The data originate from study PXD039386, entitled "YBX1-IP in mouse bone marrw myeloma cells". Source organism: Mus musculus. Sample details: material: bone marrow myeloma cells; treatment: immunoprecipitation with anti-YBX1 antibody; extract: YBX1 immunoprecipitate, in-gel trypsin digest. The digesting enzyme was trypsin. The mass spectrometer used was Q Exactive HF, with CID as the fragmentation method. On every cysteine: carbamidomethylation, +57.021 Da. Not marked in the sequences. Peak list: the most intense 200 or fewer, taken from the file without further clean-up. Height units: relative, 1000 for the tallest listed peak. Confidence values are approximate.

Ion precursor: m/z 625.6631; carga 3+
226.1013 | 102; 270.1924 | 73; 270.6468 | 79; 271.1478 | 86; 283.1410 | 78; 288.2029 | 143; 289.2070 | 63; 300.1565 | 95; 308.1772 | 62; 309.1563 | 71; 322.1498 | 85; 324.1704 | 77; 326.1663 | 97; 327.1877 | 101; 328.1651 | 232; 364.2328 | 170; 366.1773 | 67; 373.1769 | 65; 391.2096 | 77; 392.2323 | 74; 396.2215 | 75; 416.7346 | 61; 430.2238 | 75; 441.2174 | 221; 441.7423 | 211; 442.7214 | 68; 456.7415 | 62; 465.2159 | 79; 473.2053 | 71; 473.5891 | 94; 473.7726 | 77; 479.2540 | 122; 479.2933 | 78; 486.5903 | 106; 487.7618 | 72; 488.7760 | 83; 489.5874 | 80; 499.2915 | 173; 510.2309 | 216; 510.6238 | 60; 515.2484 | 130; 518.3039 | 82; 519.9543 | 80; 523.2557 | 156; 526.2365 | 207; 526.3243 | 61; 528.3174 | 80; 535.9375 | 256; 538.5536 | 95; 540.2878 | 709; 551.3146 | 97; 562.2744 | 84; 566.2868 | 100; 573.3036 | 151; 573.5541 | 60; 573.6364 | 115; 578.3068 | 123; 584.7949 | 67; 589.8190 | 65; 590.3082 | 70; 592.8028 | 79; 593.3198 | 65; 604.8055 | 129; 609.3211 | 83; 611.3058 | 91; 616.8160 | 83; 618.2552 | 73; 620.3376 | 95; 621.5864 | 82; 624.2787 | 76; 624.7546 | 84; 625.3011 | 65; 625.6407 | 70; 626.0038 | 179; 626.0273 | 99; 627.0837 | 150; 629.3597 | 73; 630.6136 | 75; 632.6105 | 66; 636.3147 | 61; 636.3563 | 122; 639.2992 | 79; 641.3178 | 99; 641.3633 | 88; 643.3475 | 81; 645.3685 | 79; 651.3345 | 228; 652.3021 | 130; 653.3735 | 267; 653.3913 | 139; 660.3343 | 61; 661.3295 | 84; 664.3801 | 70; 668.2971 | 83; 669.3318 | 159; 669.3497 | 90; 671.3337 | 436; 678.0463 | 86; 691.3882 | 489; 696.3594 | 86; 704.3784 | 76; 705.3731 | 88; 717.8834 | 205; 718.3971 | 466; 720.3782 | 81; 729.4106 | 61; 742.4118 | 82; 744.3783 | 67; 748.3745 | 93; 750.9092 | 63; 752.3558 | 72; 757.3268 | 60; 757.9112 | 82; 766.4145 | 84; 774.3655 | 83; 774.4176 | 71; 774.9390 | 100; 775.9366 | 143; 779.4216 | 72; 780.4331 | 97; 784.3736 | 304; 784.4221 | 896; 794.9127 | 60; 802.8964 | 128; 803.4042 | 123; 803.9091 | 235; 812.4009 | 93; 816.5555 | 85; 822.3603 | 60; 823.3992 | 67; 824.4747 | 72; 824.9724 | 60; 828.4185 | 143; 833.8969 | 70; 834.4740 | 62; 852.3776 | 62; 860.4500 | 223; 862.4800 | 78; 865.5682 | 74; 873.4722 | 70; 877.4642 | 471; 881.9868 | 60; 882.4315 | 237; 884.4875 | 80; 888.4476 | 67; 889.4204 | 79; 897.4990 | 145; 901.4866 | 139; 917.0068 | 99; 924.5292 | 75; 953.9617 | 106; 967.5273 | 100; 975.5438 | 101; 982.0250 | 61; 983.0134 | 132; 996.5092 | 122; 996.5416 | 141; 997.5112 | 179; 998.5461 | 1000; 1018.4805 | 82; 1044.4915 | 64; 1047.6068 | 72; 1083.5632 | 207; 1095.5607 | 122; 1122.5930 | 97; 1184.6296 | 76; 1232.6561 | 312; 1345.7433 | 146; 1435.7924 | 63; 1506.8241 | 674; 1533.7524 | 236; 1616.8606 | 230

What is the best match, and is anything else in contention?
NNVLHLWPFTIHDLR [probable, 90%]

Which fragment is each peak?
y8 998.5461 | y4 540.2878 | b6 691.3882 | b7 877.4642 | y5 653.3735 | b3 328.1651 | b7-NH3 860.4500 | y11++ 717.8834 | int(LHL) 364.2328 | y4-NH3 523.2557 | y2 288.2029 | y7 901.4866 | b5 578.3068 | b8-NH3++ 479.2540 | y5-NH3 636.3563 | y5++ 327.1877 | y4++ 270.6468 | y9++ 592.8028 | y9 1184.6296 | b7-H2O++ 430.2238 | y2-H2O 270.1924 | b8++ 487.7618 | y12++ 774.4176 | int(IHD) 366.1773 | y2 isotope 289.2070

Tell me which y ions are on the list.
y2, y4, y5, y7, y8, y9, y11 and y12.

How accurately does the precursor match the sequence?
By calculation the m/z is 625.6723, which means an error of -14.7 ppm.

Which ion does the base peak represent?
Peak at m/z 998.5461, assigned y8: the last 8 residues (PFTIHDLR), charge 1+.